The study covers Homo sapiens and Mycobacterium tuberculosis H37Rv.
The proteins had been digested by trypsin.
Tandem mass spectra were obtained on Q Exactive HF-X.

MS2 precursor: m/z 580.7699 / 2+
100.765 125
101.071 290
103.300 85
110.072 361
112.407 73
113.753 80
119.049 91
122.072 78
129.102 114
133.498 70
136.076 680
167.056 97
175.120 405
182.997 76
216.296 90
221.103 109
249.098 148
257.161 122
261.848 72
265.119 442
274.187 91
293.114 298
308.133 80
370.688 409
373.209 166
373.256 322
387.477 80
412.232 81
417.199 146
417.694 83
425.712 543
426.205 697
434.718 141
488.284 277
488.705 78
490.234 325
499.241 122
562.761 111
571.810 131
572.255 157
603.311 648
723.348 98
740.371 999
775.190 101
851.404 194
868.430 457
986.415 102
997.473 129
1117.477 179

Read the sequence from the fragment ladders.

Precursor at m/z 580.7699 and 2+, hence neutral mass 1159.525 Da.

y ions: C-terminus first, starting mass water plus a proton (19.018):
y1 175.120: +156.102 = R
y2 274.187: +99.067 = V
y3 373.256: +99.069 = V
y4 488.284: +115.028 = D
y5 603.311: +115.027 = D
y6 740.371: +137.060 = H
y7 868.430: +128.059 = Q
y8 997.473: +129.043 = E
Difference between MH+ and the last y ion: 163.06 = Y

b ladder, starting at 1.007 for a proton, read from the N-terminus:
b2 293.114: +292.107 = tentatively E + Y, order unknown
b 986.415: +693.301 = a stretch that the mass alone does not identify
Step from the final b ion to the whole peptide (MH+ - H2O): 156.11 = R

Peptide match YEQHDDVVR; calc. mass 1159.526 Da.

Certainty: 99%
Peak identities: imm Q (101.071), imm H (110.072), imm Y (136.076), y1 (175.120), y2-NH3 (257.161), a2 (265.119), y2 (274.187), b2 (293.114), y6 2+ (370.688), y3 (373.256), y7-H2O 2+ (425.712), y7-NH3 2+ (426.205), y7 2+ (434.718), y4 (488.284), y8-H2O 2+ (490.234), y8 2+ (499.241), p-NH3 2+ (572.255), y5 (603.311), y6-NH3 (723.348), y6 (740.371), y7-NH3 (851.404), y7 (868.430), b8 (986.415), y8 (997.473)